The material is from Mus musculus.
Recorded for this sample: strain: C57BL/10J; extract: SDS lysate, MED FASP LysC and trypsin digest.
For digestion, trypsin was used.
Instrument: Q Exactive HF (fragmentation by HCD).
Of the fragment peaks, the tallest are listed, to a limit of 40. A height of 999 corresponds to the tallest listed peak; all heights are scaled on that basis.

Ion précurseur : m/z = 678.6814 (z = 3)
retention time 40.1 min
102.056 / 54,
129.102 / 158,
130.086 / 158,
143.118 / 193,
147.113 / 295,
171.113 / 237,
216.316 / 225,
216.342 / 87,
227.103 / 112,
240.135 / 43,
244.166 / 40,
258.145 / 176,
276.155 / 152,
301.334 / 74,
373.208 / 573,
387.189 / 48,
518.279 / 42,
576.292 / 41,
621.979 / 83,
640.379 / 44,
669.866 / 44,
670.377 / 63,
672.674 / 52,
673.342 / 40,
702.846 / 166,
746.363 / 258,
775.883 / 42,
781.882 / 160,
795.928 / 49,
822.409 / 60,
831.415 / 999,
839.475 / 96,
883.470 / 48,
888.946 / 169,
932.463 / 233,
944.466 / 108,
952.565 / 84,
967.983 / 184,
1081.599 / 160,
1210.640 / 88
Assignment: VASPSGLRDSTVRYGDPEK
Estimated confidence: strong
Modifications: none | Calculated monoisotopic mass: 2033.0178 Da | Precursor error: +2.3 ppm | Protein: ATP-sensitive inward rectifier potassium channel 10 (Kcnj10, Q9JM63) | Position in protein: 336-354 | Protein's organism: Mus musculus | Stretches of unproven order: P4-D9, S10-D16
Peak assignments: 831.415 (b16(2+)) | 373.208 (y3) | 147.113 (y1) | 171.113 (b2) | 932.463 (y17(2+)) | 143.118 (a2) | 967.983 (y18(2+)) | 258.145 (b3) | 888.946 (y16(2+)) | 702.846 (y12-H2O(2+)) | 129.102 (y1-H2O) | 130.086 (y1-NH3) | 276.155 (y2) | 227.103 (int. PE) | 944.466 (b18(2+)) | 621.979 (y17(3+)) | 822.409 (b16-H2O(2+)) | 102.056 (immonium E) | 672.674 (p-H2O(3+)) | 883.470 (b9) | 240.135 (b3-H2O) | 576.292 (y10(2+))
Looks chimeric with: LRQLEAQLEEK, 2+, precursor 678.88. Ions: 518.279 (y4) | 640.379 (b5) | 839.475 (b7) | 1081.599 (b9) | 1210.640 (b10)